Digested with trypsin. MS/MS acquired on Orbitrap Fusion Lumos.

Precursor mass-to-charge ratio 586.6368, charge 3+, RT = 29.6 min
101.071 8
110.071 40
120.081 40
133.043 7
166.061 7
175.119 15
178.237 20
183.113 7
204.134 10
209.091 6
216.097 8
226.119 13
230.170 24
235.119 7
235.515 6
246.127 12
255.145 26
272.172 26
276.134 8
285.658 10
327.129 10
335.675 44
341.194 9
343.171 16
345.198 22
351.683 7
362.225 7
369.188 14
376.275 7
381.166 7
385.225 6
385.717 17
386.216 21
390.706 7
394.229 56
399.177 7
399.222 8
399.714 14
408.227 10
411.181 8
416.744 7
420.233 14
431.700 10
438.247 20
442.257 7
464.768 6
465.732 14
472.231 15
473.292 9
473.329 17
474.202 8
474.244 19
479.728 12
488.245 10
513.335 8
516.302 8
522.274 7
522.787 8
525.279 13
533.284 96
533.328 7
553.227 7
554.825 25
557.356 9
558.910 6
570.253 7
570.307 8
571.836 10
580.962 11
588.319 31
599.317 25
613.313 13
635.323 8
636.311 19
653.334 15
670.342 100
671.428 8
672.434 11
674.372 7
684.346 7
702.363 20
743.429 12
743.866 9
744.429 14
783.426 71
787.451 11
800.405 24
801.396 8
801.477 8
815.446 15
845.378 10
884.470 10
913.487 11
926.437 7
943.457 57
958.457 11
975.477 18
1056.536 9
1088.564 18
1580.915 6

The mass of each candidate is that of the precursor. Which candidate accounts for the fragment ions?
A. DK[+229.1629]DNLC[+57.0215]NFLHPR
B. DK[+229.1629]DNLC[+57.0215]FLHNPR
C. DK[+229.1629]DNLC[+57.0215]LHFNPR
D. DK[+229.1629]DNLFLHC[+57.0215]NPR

Selected: C, DK[+229.1629]DNLC[+57.0215]LHFNPR.

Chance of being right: 99%
Assignments: 110.071 = immonium H | 120.081 = immonium F | 133.043 = immonium C(cam) | 175.119 = y1 | 230.170 = tag ion | 255.145 = y2-NH3 | 272.172 = y2 | 285.658 = b3-H2O(2+) | 335.675 = y5(2+) | 343.171 = b4-NH3(2+) | 351.683 = b4(2+) | 369.188 = y3-NH3 | 386.216 = y3 | 399.177 = int HFN | 399.222 = b5-H2O(2+) | 399.714 = b5-NH3(2+) | 408.227 = b5(2+) | 411.181 = int C[+57.0215]LH | 472.231 = y7(2+) | 473.292 = b2 | 479.728 = b6-NH3(2+) | 488.245 = b6(2+) | 533.284 = y4 | 570.307 = b3-H2O | 580.962 = parent-NH3(3+) | 588.319 = b3 | 613.313 = b8(2+) | 670.342 = y5 | 684.346 = b4-H2O | 702.363 = b4 | 743.866 = b10(2+) | 783.426 = y6 | 787.451 = a5 | 815.446 = b5 | 926.437 = y7-NH3 | 943.457 = y7 | 958.457 = b6-NH3 | 975.477 = b6 | 1056.536 = y8 | 1088.564 = b7